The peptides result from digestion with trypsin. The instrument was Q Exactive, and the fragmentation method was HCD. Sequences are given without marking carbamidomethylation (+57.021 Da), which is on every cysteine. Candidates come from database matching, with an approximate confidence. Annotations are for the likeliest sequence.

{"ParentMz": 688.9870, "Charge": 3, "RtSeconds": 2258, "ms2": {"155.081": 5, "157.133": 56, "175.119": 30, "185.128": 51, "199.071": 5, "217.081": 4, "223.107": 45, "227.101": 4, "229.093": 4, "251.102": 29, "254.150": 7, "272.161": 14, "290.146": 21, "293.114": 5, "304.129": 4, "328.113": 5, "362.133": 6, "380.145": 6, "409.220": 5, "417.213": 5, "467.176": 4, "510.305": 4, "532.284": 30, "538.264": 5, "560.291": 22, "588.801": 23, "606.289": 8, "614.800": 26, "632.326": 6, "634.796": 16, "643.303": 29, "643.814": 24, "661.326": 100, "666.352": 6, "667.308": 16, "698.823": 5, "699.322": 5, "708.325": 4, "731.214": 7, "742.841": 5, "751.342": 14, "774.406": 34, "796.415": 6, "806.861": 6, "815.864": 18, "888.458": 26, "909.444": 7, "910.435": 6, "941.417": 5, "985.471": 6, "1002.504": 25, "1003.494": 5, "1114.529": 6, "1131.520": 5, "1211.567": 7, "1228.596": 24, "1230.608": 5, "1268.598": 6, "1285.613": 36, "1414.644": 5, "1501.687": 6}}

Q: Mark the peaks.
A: internal GP 155.081 | a2+ 157.133 | y1+ 175.119 | b2+ 185.128 | internal ES-H2O 199.071 | internal ES 217.081 | internal SY-CO 223.107 | internal PE 227.101 | internal NN 229.093 | internal SY 251.102 | b3-H2O+ 254.150 | b3+ 272.161 | y2+ 290.146 | internal YE 293.114 | internal SYE-H2O 362.133 | internal SYE 380.145 | b4-H2O+ 417.213 | internal SYES 467.176 | y3+ 532.284 | y9-NH3++ 606.289 | y9++ 614.800 | y10-NH3++ 634.796 | y10++ 643.303 | y4+ 661.326 | y11-H2O++ 698.823 | y11-NH3++ 699.322 | y12-NH3++ 742.841 | y12++ 751.342 | y5+ 774.406 | y13-H2O++ 806.861 | y13++ 815.864 | y6+ 888.458 | y7-NH3+ 985.471 | y7+ 1002.504 | y8-NH3+ 1114.529 | y8+ 1131.520 | y9-NH3+ 1211.567 | y9+ 1228.596 | y10-NH3+ 1268.598 | y10+ 1285.613 | y11+ 1414.644 | y12+ 1501.687

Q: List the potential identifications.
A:
* LASYESEGPENNIEK(gg)DR (0.99)